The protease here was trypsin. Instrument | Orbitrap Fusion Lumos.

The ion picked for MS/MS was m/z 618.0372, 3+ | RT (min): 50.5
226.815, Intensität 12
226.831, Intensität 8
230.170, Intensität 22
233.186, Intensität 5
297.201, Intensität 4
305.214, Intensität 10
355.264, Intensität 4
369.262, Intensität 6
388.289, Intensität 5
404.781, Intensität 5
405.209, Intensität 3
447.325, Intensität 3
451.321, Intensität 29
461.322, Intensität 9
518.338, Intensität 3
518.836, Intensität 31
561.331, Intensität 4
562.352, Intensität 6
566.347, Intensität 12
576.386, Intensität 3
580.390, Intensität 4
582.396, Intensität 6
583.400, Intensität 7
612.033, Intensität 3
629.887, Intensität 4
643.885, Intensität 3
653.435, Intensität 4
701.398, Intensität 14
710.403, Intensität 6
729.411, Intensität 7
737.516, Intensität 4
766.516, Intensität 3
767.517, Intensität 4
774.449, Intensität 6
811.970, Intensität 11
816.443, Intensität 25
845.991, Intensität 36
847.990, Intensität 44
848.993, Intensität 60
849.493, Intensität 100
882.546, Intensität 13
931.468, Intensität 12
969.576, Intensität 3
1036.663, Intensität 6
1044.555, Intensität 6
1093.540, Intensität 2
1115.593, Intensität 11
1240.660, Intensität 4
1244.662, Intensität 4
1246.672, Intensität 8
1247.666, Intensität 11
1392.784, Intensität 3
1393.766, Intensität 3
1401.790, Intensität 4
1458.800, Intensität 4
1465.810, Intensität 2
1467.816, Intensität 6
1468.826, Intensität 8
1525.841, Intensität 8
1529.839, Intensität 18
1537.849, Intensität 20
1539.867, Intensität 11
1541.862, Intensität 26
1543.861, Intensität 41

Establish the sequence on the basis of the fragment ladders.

With a charge of 3+, the precursor at m/z 618.0372 amounts to 1851.090 Da as a neutral molecule.

Series: y; read from: C-terminus; start: water plus a proton (19.018):
y1 451.321: +432.303 = K(+304.21)
y2 566.347: +115.026 = D
y3 729.411: +163.064 = Y
y4 816.443: +87.032 = S
y5 931.468: +115.025 = D
y6 1044.555: +113.087 = L/I
y7 1115.593: +71.038 = A
Difference between MH+ and the last y ion: 736.50 = K(+304.21) with the terminal +304.21

b ladder (N-terminus first), start = proton (1.007):
b1 737.516: +736.509 = K(+304.21) with the terminal +304.21
b(n) 1036.663: +299.147 = tentatively L/I + W, order unknown
b(n) 1401.790: +365.127 = residues left unassigned
End of the b ladder to MH+ - H2O: 432.30 = K(+304.21)

The spectrum is assigned to [+304.2071]-K[+304.2071]ALDSYDK[+304.2071], calculated mass 1851.092 Da. The ladders do not distinguish L from I.

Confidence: 99%
Annotated peaks: [(518.836, "b4^2"), (451.321, "y1"), (816.443, "y4"), (701.398, "b7^2"), (931.468, "y5"), (566.347, "y2"), (1115.593, "y7"), (305.214, "cleaved tag"), (461.322, "b3^2"), (729.411, "y3"), (369.262, "b1^2"), (1044.555, "y6"), (562.352, "b5^2"), (1036.663, "b4"), (404.781, "b2^2"), (737.516, "b1"), (1401.790, "b7"), (643.885, "b6^2"), (612.033, "precursor-H2O^3")]